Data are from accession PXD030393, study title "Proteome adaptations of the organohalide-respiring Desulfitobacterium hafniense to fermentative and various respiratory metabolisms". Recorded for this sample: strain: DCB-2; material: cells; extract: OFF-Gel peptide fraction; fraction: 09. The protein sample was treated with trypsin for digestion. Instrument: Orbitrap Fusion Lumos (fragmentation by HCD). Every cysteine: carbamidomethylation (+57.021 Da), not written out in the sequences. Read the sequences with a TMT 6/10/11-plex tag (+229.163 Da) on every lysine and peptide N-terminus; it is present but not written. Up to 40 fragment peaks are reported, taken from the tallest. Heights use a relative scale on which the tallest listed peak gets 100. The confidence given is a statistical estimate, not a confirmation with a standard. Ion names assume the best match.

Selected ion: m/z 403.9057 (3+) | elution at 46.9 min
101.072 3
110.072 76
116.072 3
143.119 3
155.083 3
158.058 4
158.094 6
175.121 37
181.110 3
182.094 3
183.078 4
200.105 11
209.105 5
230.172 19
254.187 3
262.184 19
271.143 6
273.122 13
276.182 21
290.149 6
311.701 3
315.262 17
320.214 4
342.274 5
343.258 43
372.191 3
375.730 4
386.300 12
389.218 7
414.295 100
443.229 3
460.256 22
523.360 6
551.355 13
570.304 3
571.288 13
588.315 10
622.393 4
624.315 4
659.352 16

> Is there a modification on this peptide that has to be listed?
The answer is no.

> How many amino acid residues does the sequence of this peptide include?
The peptide has 9 residues.

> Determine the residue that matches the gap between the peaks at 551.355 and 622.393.
For a gap of 71.038, the match is alanine (A), with residue mass 71.037.

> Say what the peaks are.
y1+ +R	175.121
y2+ +D	290.149
y3+ +V	389.218
y4+ +A	460.256
y5+ +Q	588.315
y6+ +A	659.352
b1+ +I	343.258
b2+ +A	414.295
b3+ +H	551.355
b3++	276.182
b4+ +A	622.393
b4++	311.701
b5++ +Q	375.730
y1-NH3+	158.094
y2-NH3+	273.122
y3-NH3+	372.191
y4-NH3+	443.229
y5-H2O+	570.304
y5-NH3+	571.288
a1+	315.262
a2+	386.300
a3+	523.360
internal-AH-CO	181.110
internal-AQ	200.105
internal-AH	209.105
internal-AQA	271.143
Q immonium	101.072
H immonium	110.072
tag ion	230.172

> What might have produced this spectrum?
IAHAQAVDR
Match probability: 0.99
Competing matches: none close

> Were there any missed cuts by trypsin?
No missed sites.